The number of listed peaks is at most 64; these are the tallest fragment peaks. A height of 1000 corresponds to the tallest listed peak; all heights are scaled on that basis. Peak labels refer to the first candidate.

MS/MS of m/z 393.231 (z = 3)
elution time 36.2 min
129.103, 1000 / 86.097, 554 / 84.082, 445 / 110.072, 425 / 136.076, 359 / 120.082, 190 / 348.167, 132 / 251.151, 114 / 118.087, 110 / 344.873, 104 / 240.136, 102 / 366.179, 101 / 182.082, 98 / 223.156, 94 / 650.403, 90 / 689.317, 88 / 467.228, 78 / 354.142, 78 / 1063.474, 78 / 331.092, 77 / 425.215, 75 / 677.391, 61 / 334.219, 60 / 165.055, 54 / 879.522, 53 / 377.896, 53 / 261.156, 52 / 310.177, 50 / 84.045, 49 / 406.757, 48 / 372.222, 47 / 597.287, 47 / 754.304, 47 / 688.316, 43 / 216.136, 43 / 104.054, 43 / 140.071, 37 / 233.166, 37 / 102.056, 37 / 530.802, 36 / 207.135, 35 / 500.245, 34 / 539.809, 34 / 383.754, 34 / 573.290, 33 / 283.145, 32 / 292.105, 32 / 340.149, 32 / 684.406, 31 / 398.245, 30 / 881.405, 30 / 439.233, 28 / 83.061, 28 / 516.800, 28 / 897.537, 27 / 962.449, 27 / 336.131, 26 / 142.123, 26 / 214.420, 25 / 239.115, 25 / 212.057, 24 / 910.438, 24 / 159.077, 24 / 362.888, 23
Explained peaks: 118.087 (y1 +V); 684.406 (y5); 406.757 (y6++ +K); 251.151 (b2 +HL); 366.179 (b3 +D); 897.537 (b7); 530.802 (b8++ +Y); 398.245 (y6-NH3++); 348.167 (b3-H2O); 879.522 (b7-H2O); 223.156 (a2); 439.233 (internal KFY); 84.082 (immonium K-NH3); 86.097 (immonium L/I); 110.072 (immonium H); 120.082 (immonium F); 136.076 (immonium Y)
Proposed peptides:
- HLDKKKFYV	0.99
PTMs: none
Formula: C57H88N14O13
Explained intensity: 46%
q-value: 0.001
Source protein: Solute carrier family 25 member 44 (SLC25A44, Q96H78)
Position in protein: 14-22
Organism: Homo sapiens
Measured neutral mass: 1176.671 Da
Residues the ladder does not order: H1-L2, K5-F7

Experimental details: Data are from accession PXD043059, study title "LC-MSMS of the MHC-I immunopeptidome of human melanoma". Sample organism: Homo sapiens. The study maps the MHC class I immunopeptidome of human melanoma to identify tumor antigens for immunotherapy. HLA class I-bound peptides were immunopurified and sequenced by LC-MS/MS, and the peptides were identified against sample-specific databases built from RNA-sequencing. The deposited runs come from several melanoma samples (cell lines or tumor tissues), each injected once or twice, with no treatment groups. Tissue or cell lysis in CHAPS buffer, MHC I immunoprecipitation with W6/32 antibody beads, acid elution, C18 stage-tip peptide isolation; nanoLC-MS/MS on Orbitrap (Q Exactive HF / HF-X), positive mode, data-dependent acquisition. Conditions of this sample: extract: MHC class I immunoprecipitated peptides. No enzymatic digestion preceded the measurement of these peptides.